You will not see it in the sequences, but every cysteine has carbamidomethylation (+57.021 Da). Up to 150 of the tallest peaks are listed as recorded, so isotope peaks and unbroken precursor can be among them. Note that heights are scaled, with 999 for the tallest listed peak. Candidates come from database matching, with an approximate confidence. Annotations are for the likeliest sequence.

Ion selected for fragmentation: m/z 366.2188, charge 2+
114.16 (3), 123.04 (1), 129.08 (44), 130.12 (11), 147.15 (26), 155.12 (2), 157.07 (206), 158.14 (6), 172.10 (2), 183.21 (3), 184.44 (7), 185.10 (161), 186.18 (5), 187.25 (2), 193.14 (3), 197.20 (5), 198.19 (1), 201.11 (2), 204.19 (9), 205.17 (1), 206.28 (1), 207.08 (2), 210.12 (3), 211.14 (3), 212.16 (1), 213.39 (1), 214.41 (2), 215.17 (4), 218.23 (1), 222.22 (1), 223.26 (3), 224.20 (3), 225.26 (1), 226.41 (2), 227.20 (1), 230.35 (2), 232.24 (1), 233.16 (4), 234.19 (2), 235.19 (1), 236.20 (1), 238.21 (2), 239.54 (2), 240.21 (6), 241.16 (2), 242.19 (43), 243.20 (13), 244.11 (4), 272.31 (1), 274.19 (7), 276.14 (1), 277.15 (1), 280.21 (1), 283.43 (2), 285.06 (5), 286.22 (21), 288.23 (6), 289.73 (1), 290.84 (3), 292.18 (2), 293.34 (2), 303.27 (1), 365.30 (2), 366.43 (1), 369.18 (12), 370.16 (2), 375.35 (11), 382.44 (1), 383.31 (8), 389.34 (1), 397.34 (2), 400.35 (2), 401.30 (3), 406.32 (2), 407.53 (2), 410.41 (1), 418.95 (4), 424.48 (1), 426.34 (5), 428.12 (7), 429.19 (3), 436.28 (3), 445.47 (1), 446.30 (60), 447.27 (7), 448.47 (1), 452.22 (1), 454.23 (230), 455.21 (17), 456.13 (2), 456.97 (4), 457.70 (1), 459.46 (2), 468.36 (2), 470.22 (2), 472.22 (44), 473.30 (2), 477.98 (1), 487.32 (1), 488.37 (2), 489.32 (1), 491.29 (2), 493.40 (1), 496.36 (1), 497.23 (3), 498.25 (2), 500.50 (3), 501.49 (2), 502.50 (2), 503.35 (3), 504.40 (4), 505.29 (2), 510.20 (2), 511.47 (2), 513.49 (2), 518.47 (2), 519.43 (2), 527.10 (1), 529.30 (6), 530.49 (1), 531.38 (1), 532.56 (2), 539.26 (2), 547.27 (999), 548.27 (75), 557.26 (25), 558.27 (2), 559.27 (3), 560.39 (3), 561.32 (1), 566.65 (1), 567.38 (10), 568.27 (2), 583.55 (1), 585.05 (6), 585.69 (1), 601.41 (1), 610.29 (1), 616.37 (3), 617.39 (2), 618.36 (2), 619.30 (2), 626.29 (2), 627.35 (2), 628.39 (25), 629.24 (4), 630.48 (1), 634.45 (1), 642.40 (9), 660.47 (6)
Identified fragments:
mz,ion
129.08,y1-H2O
147.15,y1
157.07,a2
185.10,b2
242.19,y2-H2O
286.22,b3
446.30,y4
447.27,y4+i
454.23,b5-H2O
455.21,b5-H2O+i
472.22,b5
473.30,b5+i
547.27,y5
548.27,y5+i
557.26,a6
Peptide call: AITADIK (confident)
PTMs: none | Molecular formula: C32H58N8O11 | Calculated mass: 730.4225 Da | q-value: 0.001 | Source protein: Protein translocase subunit SecA (secA, Q6MR29) | Species: Bdellovibrio bacteriovorus

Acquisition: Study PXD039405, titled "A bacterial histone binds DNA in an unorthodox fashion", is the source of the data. Digestion was done with trypsin. Fragmented by CID. The fragment scans are low resolution (about ±0.5 m/z).